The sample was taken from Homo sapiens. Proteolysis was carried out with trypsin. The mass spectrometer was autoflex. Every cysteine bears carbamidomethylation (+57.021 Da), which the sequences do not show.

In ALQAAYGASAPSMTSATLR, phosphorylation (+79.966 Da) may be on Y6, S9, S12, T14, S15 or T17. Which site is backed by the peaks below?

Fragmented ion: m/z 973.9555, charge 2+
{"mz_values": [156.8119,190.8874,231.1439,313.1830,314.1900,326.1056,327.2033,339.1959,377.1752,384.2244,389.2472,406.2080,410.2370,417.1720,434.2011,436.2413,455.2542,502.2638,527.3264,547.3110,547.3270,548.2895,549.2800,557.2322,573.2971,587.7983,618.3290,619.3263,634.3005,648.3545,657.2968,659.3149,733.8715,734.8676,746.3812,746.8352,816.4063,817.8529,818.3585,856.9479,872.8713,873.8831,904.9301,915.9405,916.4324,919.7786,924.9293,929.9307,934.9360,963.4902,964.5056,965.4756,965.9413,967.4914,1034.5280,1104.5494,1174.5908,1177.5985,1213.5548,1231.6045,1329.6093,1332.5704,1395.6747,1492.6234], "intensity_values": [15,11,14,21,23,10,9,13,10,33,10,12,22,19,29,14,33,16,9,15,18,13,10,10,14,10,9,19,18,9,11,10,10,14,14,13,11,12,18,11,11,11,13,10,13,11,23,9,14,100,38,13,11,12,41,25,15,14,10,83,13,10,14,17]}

Putting the modification on S9 matches b6 at 618.3290, b8 at 746.3812 and y13 at 1329.6093; putting it on Y6 does not. Take y9 at 963.4902 and y10 at 1034.5280: this evidence fits S9 and not S12. The signal assigned to y9 at 963.4902 and y10 at 1034.5280 is compatible with S9 and not with T14. S9 bears the modification, and the peptide is ALQAAYGAS[Phospho]APSMTSATLR.

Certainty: very high, 99%
Peak assignments: {"313.1830": "b3", "384.2244": "b4", "389.2472": "y3", "434.2011": "int. QAAY", "455.2542": "b5", "547.3270": "y5", "587.7983": "y12-98(2+)", "618.3290": "b6", "746.3812": "b8", "746.8352": "y14(2+)", "817.8529": "y16(2+)", "818.3585": "y16(2+) isotope", "929.9307": "y18-17(2+)", "963.4902": "y9", "1034.5280": "y10", "1174.5908": "y12-98", "1231.6045": "y13-98", "1329.6093": "y13", "1492.6234": "y14"}